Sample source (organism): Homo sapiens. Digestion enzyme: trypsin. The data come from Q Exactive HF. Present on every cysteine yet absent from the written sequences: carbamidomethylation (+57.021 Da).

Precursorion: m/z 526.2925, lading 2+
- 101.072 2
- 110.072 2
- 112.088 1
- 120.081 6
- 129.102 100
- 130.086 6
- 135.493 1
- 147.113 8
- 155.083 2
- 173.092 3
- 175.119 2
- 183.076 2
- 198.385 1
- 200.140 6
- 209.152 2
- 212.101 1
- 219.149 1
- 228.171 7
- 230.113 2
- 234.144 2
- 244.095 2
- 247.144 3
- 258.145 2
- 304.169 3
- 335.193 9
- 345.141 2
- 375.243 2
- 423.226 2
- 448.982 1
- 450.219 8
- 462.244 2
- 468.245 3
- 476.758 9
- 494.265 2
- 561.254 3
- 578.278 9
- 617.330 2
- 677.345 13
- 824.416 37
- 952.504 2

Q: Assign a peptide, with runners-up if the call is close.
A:
1. VKFVQDTSK: firm, 99%

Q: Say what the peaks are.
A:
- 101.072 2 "imm Q"
- 110.072 2 "none"
- 112.088 1 "none"
- 120.081 6 "imm F"
- 129.102 100 "y1-H2O"
- 130.086 6 "y1-NH3"
- 135.493 1 "none"
- 147.113 8 "y1"
- 155.083 2 "none"
- 173.092 3 "none"
- 175.119 2 "none"
- 183.076 2 "none"
- 198.385 1 "none"
- 200.140 6 "none"
- 209.152 2 "none"
- 212.101 1 "none"
- 219.149 1 "FV-CO internal"
- 228.171 7 "b2"
- 230.113 2 "none"
- 234.144 2 "y2"
- 244.095 2 "QD internal"
- 247.144 3 "FV internal"
- 258.145 2 "none"
- 304.169 3 "none"
- 335.193 9 "y3"
- 345.141 2 "QDT internal"
- 375.243 2 "b3"
- 423.226 2 "none"
- 448.982 1 "none"
- 450.219 8 "y4"
- 462.244 2 "none"
- 468.245 3 "y8-NH3++"
- 476.758 9 "y8++"
- 494.265 2 "none"
- 561.254 3 "y5-NH3"
- 578.278 9 "y5"
- 617.330 2 "none"
- 677.345 13 "y6"
- 824.416 37 "y7"
- 952.504 2 "y8"

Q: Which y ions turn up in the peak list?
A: y1, y2, y3, y4, y5, y6, y7 and y8.

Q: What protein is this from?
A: Tensin-1 (TNS1, Q9HBL0), residues 1557 to 1565 (shared; other genes: 2).

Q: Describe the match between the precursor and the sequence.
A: The calculated value is m/z 526.2928, and the resulting error is -0.5 ppm.

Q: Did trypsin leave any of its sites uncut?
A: Missed after K2; count 1.